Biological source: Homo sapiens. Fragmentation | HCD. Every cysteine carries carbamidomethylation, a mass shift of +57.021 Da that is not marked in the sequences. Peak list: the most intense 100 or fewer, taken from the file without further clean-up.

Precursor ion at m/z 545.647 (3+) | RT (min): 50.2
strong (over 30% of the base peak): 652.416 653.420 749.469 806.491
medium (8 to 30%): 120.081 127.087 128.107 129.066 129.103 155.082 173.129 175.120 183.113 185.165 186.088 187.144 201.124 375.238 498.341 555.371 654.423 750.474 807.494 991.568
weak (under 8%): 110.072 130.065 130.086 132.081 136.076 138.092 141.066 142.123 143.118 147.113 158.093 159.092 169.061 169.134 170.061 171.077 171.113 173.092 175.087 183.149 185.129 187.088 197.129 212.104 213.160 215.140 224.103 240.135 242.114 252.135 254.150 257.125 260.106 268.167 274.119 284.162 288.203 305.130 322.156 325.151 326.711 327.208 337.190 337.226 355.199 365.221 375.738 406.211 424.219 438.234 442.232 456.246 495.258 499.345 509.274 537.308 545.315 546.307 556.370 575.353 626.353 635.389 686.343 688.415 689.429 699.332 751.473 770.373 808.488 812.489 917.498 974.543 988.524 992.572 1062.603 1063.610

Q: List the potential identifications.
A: VTASTIAGQGPPGPILR (prob. 99%)

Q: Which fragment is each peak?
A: 127.087 is GP-CO internal | 129.066 is AG internal | 155.082 is GP internal | 158.093 is y1-NH3 | 173.092 is TA internal | 173.129 is a2 | 175.120 is y1 | 183.113 is b2-H2O | 185.129 is IA internal | 186.088 is GQ internal | 187.144 is TI-CO internal | 197.129 is TI-H2O internal | 201.124 is b2 | 215.140 is TI internal | 252.135 is GPP internal | 254.150 is b3-H2O | 257.125 is AGQ internal | 268.167 is GPI internal | 288.203 is y2 | 326.711 is y6 2+ | 365.221 is PGPI internal | 375.238 is y7 2+ | 375.738 is y7 2+ iso1 | 442.232 is b5-H2O | 498.341 is y4 | 499.345 is y4 iso1 | 575.353 is PPGPIL internal | 626.353 is b7-H2O | 635.389 is y6-NH3 | 652.416 is y6 | 653.420 is y6 iso1 | 654.423 is y6 iso2 | 749.469 is y7 | 750.474 is y7 iso1 | 751.473 is y7 iso2 | 806.491 is y8 | 807.494 is y8 iso1 | 974.543 is y10-NH3 | 991.568 is y10 | 992.572 is y10 iso1 | 1062.603 is y11 | 1063.610 is y11 iso1

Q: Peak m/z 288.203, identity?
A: The signal at m/z 288.203 is annotated y2: the last 2 residues (LR), charge 1+.

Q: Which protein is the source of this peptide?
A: Interleukin-27 receptor subunit alpha (IL27RA, Q6UWB1), residues 489 to 505.